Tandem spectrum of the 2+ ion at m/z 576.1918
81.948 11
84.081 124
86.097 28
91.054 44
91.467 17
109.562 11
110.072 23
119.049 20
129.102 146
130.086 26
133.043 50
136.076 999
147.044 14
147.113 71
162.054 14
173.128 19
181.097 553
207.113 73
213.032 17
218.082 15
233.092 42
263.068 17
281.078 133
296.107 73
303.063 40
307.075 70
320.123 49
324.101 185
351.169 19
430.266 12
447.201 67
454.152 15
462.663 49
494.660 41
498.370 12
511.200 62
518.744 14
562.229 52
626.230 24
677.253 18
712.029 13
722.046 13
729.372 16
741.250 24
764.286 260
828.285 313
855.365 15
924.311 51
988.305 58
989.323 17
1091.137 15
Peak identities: 84.081 immonium K-NH3, 129.102 y1-H2O+, 130.086 y1-NH3+, 133.043 immonium C(cam), 136.076 immonium Y, 147.113 y1+, 296.107 a2+, 324.101 b2+, 351.169 y3+, 447.201 y4-CH4SO+, 462.663 y8-CH4SO++, 494.660 y8++, 511.200 y4+, 562.229 y5-CH4SO+, 626.230 y5+, 677.253 y6-CH4SO+, 741.250 y6+, 764.286 y7-CH4SO+, 828.285 y7+, 924.311 y8-CH4SO+, 988.305 y8+
Best candidate: YC(cam)SDDC(cam)GM(ox)K - high, 90%
Chemical formula: C43H66N12O19S3
Monoisotopic mass: 1150.3729 Da
Precursor error: -3.4 ppm
Bond coverage: 7 of 8
Protein: CXXC-type zinc finger protein 1 (CXXC1, Q9P0U4)
Position in protein: 390-398
Organism: Homo sapiens
Precursor neutral mass: 1150.369 Da

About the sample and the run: Species sampled: Homo sapiens. Sample conditions: strain: LoVo. Peptides were generated by digestion with trypsin. Fragmentation: HCD.